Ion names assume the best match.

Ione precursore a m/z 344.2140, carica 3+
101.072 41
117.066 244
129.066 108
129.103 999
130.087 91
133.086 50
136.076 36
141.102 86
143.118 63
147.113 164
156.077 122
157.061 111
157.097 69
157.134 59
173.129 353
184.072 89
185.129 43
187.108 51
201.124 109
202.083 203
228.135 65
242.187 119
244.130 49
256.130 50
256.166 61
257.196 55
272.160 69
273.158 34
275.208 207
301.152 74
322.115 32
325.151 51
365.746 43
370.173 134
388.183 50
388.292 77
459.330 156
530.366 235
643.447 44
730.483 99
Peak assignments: 147.11 -> y1 +K; 275.21 -> y2 +K; 388.29 -> y3 +L; 459.33 -> y4 +A; 530.37 -> y5 +A; 643.45 -> y6 +L; 730.48 -> y7 +S; 365.75 -> y7 2+; 202.08 -> b2 +[+57.0215]-SG; 301.15 -> b3 +V; 388.18 -> b4 +S; 129.10 -> y1-H2O; 130.09 -> y1-NH3; 257.20 -> y2-H2O; 184.07 -> b2-H2O; 370.17 -> b4-H2O; 117.07 -> a1; 273.16 -> a3; 157.10 -> int(GV); 157.13 -> int(LA-CO); 173.13 -> int(SL-CO); 185.13 -> int(LA); 187.11 -> int(VS); 201.12 -> int(SL); 242.19 -> int(LK); 244.13 -> int(GVS); 256.17 -> int(LAA); 272.16 -> int(SLA)
Interpretation: [+57.0215]-SGVSLAALKK [medium]
Neutral mass: 1029.620 Da

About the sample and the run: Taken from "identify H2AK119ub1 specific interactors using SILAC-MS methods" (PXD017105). Sample: Homo sapiens. Protein cleavage by trypsin. Fragment spectra were generated by HCD and measured on Q Exactive.